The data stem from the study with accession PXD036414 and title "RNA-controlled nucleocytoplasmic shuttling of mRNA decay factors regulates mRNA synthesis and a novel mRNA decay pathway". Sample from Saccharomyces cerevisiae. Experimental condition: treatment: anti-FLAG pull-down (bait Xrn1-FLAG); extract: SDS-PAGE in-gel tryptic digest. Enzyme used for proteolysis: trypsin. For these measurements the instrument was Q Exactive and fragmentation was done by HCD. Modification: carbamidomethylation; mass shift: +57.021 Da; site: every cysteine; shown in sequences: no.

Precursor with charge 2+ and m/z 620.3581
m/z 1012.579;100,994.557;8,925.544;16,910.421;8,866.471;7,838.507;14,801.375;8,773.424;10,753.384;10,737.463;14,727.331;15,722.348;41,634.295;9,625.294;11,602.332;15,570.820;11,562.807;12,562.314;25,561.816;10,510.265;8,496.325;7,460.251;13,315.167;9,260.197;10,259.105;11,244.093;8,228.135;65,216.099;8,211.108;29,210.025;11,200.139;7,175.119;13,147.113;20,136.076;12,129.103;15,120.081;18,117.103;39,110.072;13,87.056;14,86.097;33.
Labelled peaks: y1 +K = 147.113 | y2 +L = 260.197 | y4 +HV = 496.325 | y7 +GLA = 737.463 | y8 +T = 838.507 | y9 +S = 925.544 | y10 +S = 1012.579 | y11(2+) +Q = 570.820 | b2 +VQ = 228.135 | b3 +S = 315.167 | y1-H2O = 129.103 | y10-H2O = 994.557 | y11-H2O(2+) = 561.816 | y11-NH3(2+) = 562.314 | b2-NH3 = 211.108 | a2 = 200.139 | internal-QS = 216.099 | L/I immonium = 86.097 | H immonium = 110.072
Hits:
* VQSSTGLAHVLK	99%
Elemental formula: C54H94N16O17
Precursor mass error: +2.7 ppm
Intensity explained: 58%
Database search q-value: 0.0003
Precursor neutral mass: 1238.702 Da